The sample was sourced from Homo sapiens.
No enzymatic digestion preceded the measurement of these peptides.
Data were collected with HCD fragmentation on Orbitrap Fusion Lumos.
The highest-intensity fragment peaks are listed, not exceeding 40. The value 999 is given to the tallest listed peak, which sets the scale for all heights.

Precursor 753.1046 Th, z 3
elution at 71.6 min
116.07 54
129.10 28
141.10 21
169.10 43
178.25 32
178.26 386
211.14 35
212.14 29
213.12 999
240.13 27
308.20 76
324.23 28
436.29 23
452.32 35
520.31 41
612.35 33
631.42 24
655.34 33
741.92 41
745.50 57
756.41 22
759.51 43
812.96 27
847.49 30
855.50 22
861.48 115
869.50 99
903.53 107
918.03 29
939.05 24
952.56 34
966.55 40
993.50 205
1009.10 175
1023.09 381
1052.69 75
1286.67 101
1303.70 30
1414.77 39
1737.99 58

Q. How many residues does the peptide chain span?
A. The peptide is 21 residues long.

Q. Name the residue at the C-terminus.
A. Residue: proline (P).

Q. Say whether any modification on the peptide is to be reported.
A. Negative.

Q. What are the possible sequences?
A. APAPEERIEPPVKPLLPPLPP
Match confidence: high

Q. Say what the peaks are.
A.
116.07 → y1
141.10 → a2
169.10 → b2
211.14 → PL internal
212.14 → a3
213.12 → y2
240.13 → b3
308.20 → y3-H2O
324.23 → PLL internal
452.32 → KPLL internal
520.31 → y5
631.42 → PLLPPL internal
756.41 → b14++
812.96 → b15++
869.50 → b16++
918.03 → b17++
966.55 → b18++
993.50 → b9
1023.09 → b19++
1286.67 → b12
1414.77 → b13
1737.99 → b16

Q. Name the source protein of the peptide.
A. Adipocyte enhancer-binding protein 1 (AEBP1, Q8IUX7), residues 280 to 300.

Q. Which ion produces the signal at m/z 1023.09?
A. It is b19++ at m/z 1023.09: the first 19 residues (APAPEERIEPPVKPLLPPL), charge 2+.

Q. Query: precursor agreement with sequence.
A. Using the theoretical m/z of 753.1033, one obtains an error of +1.7 ppm.